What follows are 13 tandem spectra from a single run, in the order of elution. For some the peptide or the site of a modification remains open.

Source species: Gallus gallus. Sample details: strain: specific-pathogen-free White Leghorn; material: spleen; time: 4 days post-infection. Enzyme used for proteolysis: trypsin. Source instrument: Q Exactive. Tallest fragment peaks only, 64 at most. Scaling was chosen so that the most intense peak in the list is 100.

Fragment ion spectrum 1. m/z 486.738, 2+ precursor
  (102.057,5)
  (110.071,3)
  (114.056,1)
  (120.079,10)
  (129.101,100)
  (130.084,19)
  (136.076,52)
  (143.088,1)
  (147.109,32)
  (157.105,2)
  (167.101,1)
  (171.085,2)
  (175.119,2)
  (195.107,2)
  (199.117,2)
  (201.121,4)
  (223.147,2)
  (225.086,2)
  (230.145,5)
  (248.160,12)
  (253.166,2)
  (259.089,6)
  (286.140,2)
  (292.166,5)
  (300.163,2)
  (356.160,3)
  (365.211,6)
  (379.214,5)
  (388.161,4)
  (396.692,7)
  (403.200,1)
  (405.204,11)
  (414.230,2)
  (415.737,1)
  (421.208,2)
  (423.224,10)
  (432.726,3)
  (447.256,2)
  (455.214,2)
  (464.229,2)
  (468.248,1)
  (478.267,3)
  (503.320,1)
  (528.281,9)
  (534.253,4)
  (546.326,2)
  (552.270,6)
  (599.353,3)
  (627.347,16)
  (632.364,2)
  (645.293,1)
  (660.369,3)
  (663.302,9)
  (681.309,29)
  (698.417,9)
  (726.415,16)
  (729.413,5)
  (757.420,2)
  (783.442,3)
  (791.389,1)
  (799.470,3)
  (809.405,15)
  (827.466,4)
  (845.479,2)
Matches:
1) YKEEFEK (0.65)
Assigned peaks:
423.224 y3
552.270 y4
681.309 y5
809.405 y6
405.204 y6++
292.166 b2
421.208 b3
129.101 y1-H2O
534.253 y4-H2O
663.302 y5-H2O
791.389 y6-H2O
396.692 y6-NH3++
403.200 b3-H2O
120.079 imm. F
136.076 imm. Y

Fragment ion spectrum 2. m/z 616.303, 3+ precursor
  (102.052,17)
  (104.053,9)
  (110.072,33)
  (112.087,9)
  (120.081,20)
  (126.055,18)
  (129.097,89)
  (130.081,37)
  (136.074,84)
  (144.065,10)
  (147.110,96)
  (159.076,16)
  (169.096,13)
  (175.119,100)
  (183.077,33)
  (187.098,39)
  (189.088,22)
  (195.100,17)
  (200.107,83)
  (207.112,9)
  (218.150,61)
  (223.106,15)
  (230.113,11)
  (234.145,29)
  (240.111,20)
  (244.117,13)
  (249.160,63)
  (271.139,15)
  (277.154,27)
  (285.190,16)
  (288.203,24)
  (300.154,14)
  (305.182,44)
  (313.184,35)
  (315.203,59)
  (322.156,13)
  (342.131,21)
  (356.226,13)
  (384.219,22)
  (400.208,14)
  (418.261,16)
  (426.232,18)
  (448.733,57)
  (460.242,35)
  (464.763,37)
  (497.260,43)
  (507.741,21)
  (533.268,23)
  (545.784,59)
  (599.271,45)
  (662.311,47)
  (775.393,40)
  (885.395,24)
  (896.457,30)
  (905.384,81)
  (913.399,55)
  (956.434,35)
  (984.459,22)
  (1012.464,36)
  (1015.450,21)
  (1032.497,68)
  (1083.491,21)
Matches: no peptide assigned

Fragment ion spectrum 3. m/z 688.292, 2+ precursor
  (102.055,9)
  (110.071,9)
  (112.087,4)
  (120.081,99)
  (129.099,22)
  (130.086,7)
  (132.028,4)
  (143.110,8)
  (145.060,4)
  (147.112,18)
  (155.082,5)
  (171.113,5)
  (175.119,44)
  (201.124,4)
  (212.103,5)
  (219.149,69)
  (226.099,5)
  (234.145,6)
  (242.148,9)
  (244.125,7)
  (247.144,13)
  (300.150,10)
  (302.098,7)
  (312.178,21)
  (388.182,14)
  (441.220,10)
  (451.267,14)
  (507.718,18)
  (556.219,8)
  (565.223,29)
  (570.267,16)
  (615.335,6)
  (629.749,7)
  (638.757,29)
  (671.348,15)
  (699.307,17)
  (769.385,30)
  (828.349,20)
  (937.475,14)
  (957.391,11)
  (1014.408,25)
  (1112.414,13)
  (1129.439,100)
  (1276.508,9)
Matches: no peptide assigned

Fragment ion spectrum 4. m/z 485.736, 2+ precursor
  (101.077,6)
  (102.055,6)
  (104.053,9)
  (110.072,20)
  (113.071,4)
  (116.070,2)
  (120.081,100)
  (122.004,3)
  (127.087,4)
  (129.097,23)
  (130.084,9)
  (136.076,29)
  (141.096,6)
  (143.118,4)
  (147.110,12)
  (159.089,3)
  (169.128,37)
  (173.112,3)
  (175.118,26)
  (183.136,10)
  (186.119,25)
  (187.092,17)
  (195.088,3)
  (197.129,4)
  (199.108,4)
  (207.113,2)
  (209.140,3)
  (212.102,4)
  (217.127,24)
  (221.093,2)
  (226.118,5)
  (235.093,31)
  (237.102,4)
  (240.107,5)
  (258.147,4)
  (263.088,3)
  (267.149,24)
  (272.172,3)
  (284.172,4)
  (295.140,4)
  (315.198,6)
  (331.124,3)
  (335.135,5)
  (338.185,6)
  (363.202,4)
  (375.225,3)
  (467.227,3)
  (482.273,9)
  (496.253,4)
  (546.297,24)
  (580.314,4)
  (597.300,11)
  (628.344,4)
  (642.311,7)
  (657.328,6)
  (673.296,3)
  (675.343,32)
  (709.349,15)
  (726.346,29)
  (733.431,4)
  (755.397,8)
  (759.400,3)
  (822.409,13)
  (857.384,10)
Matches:
1) LMETSSFR (0.80)
Assigned peaks:
175.118 y1
496.253 y4
597.300 y5
726.346 y6
857.384 y7
102.055 imm. E
104.053 imm. M
120.081 imm. F

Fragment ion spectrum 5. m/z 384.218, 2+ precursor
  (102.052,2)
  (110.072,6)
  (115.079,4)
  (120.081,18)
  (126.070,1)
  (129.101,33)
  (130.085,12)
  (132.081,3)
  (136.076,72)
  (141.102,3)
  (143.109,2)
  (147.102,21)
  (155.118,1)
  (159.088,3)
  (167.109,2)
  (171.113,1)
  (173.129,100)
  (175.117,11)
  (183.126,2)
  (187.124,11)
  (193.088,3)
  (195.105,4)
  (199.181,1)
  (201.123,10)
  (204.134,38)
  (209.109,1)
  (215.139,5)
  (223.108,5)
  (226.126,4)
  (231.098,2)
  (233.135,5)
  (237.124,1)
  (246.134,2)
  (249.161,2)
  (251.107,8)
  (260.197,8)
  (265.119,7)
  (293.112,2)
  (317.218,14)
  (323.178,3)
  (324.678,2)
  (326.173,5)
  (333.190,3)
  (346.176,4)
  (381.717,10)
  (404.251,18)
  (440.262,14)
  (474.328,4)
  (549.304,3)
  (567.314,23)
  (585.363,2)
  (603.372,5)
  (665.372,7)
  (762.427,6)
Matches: no reliable match

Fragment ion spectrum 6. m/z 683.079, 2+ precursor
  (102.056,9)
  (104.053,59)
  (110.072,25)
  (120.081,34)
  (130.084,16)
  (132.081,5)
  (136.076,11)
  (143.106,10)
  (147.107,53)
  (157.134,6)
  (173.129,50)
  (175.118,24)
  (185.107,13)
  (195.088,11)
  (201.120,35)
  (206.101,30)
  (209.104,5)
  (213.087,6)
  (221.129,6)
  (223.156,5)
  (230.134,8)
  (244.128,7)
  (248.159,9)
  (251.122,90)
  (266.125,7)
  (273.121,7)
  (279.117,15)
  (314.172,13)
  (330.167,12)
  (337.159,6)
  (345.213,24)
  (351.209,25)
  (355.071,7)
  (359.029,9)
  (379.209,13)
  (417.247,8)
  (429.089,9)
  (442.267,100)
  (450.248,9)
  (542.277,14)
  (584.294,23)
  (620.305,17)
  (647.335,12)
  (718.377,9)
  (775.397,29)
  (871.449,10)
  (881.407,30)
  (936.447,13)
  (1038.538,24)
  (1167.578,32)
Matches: unassigned

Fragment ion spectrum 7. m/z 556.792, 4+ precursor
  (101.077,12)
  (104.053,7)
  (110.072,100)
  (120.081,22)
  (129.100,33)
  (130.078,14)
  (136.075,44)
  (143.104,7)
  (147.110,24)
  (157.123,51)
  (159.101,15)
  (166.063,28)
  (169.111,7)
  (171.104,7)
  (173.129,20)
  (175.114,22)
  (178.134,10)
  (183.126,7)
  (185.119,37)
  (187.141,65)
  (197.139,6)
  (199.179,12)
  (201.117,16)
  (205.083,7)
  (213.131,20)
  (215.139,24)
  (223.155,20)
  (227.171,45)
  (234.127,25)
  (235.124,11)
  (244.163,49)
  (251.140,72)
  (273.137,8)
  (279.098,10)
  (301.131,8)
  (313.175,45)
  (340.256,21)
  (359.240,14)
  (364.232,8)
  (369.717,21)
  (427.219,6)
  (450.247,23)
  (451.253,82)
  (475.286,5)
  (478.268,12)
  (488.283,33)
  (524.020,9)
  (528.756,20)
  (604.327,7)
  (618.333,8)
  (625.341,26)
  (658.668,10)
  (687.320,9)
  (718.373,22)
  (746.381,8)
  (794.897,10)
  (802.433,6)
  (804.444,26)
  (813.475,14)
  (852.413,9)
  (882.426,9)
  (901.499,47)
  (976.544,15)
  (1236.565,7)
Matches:
1) LHLGNTPHSLTEADIHELAR (0.90)
Taxon: Gallus gallus
Stretches of unproven order: L1-H2, G4-P7, H8-D14, L18-R20
Assigned peaks:
359.240 y3
488.283 y4
625.341 y5
313.175 y5++
369.717 y6++
746.381 y13++
658.668 y18+++
364.232 b3
618.333 b6-H2O
427.219 b8-NH3++
223.155 a2
110.072 imm. H

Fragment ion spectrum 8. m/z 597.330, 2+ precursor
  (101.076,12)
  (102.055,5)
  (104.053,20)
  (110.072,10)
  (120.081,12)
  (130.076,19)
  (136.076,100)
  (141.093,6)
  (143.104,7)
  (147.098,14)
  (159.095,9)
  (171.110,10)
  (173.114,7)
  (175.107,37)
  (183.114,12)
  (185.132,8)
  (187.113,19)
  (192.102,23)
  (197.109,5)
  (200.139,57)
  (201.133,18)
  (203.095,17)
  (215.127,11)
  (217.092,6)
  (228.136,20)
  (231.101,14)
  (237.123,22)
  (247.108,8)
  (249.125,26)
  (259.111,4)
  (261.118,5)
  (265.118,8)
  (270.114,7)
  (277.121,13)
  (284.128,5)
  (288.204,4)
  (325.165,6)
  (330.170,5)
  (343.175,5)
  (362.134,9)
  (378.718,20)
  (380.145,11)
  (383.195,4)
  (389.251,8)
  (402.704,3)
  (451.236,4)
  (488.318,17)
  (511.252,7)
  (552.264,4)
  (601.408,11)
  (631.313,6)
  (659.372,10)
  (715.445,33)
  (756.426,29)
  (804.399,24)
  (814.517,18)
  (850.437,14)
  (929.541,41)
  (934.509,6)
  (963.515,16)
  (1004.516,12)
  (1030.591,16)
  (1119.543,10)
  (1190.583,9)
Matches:
1) TYDPLIKSTR (0.25)
Assigned peaks:
814.517 y7
929.541 y8
265.118 b2
380.145 b3
247.108 b2-H2O
362.134 b3-H2O
451.236 b8-NH3++
237.123 a2
136.076 imm. Y

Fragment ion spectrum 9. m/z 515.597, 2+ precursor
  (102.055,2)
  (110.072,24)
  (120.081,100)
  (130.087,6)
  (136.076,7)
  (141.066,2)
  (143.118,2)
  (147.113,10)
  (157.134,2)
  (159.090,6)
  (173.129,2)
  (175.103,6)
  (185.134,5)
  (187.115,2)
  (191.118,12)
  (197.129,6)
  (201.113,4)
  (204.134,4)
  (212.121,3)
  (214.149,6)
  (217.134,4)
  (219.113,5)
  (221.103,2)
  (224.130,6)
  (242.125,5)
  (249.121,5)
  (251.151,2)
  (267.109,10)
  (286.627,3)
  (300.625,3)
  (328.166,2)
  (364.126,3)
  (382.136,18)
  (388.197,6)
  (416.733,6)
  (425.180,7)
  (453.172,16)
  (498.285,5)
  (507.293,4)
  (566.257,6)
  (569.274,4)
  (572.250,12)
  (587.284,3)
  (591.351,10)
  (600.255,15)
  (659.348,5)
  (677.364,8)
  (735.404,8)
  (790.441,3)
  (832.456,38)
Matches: no peptide assigned

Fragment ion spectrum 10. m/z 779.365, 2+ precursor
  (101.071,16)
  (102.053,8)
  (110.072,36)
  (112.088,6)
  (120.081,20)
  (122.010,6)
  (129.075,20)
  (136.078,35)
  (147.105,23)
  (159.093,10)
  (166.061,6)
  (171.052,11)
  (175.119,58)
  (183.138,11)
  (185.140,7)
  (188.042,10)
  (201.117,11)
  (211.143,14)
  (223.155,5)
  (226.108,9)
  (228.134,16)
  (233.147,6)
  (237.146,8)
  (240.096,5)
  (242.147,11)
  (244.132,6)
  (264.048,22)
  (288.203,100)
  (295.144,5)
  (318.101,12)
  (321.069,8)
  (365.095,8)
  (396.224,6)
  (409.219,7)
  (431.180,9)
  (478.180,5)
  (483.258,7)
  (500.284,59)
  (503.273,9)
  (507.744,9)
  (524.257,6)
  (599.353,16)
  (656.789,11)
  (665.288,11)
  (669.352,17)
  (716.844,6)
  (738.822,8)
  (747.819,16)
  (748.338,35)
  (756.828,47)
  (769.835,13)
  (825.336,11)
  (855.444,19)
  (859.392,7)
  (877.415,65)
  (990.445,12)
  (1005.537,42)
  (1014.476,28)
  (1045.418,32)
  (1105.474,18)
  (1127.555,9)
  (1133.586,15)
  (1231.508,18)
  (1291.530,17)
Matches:
1) GGLVSVGYGEDDFSR (0.55)
Assigned peaks:
175.119 y1
409.219 y3
825.336 y7
1045.418 y9
1231.508 y11
228.134 b3
656.789 y12-H2O++
396.224 b5-H2O
112.088 imm. R-NH3
120.081 imm. F
136.078 imm. Y
Probably mixed in: NC[+45.9877]GEDNQC[+45.9877]VPDLR [z=2] - b2 264.048, y2 288.203, b3 321.069, y4 500.284, y5 599.353, y8 990.445, y9 1105.474

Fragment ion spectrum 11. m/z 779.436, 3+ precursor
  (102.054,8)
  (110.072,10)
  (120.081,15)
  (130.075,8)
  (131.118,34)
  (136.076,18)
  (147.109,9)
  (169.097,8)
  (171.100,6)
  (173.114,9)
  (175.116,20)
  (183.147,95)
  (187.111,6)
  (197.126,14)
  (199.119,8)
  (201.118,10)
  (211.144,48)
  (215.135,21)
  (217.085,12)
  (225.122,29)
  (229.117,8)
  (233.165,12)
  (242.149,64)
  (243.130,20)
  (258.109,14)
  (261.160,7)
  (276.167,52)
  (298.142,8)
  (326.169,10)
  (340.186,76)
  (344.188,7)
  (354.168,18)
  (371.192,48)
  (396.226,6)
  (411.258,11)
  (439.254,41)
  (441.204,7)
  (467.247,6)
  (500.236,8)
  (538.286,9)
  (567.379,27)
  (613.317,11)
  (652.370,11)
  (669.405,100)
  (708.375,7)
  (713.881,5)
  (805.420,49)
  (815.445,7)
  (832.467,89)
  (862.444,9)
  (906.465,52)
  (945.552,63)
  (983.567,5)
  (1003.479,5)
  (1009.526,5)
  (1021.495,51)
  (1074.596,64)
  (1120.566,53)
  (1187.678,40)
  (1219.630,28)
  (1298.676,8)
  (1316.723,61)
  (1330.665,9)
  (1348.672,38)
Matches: none found
A peptide near this m/z would explain some peaks: LQELEIYPGIQVR [z=2] - b2 242.149, b3 371.192, b5 613.317, y6 669.405, y7 832.467, y8 945.552, y9 1074.596, y10 1187.678, y11 1316.723

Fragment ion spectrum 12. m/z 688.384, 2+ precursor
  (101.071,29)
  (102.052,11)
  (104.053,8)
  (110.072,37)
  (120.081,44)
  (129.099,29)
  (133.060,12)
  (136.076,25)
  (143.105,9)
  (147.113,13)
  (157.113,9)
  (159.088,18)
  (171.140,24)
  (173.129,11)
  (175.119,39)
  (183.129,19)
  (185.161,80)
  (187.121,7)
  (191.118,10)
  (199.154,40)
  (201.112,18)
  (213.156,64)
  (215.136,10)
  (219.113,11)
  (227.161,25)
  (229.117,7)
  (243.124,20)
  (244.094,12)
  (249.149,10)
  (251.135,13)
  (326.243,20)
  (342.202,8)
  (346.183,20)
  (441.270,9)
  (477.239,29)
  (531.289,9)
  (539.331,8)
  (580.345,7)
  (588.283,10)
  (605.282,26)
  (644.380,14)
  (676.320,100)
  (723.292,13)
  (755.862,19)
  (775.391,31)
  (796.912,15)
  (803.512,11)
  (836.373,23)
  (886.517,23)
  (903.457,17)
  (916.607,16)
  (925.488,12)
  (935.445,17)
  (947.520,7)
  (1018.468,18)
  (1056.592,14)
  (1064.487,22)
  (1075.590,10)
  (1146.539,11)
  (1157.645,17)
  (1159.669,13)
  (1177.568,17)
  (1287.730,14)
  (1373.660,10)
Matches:
1) AFTGLEILNIER (0.60)
Assigned peaks:
175.119 y1
531.289 y4
644.380 y5
1056.592 y9
1157.645 y10
219.113 b2
191.118 a2
120.081 imm. F
Probably mixed in: VVIEVIC[+45.9877]ENVGR [z=2] - b4 441.270, y6 723.292, y7 836.373, y8 935.445, y9 1064.487, y10 1177.568

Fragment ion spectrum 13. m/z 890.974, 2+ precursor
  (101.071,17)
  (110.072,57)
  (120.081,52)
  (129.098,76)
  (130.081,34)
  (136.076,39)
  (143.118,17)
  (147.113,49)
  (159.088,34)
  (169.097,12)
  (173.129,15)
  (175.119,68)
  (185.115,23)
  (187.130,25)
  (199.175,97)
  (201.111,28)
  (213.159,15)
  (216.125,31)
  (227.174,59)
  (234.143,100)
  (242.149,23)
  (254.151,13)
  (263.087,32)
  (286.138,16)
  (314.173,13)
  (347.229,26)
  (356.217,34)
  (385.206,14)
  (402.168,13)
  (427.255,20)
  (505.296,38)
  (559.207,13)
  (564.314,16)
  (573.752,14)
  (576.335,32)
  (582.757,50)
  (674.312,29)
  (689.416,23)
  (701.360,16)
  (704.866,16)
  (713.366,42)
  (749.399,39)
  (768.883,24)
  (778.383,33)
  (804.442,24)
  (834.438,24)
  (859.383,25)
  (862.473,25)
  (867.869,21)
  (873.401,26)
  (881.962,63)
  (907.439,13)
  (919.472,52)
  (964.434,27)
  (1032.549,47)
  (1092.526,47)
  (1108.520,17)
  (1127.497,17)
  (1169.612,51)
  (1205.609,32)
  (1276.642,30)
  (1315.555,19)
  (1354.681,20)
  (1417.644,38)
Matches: not identified